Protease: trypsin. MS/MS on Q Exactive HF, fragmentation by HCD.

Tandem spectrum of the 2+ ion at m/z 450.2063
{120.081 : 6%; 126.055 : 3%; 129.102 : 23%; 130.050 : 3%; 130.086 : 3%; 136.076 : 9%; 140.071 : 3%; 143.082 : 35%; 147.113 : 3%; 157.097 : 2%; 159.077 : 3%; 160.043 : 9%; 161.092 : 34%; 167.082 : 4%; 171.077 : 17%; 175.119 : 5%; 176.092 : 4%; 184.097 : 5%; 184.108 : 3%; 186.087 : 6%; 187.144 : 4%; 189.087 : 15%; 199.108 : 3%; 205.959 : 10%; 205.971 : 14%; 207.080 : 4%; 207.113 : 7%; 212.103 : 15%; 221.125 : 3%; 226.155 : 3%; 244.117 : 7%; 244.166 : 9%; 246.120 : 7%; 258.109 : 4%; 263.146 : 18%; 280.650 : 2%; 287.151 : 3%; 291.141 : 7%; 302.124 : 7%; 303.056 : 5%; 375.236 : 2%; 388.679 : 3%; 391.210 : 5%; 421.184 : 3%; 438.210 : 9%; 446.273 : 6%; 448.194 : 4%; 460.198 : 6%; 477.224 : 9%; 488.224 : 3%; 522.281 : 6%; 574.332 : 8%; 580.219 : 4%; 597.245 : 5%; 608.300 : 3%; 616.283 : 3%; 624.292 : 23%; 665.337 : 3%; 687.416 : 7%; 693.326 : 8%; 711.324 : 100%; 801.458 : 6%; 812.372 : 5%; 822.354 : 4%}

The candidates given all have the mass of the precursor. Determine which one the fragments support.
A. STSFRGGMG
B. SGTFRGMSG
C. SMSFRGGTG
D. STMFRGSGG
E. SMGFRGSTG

Which one? A, STSFRGGMG.

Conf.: 0.99
Annotation:
711.324	y7
161.092	a2
624.292	y6
171.077	b2-H2O
189.087	b2
477.224	y5
693.326	b7
460.198	y5-NH3
120.081	F immonium
391.210	internal-SFR
812.372	y8
258.109	b3-H2O
207.080	y2
665.337	a7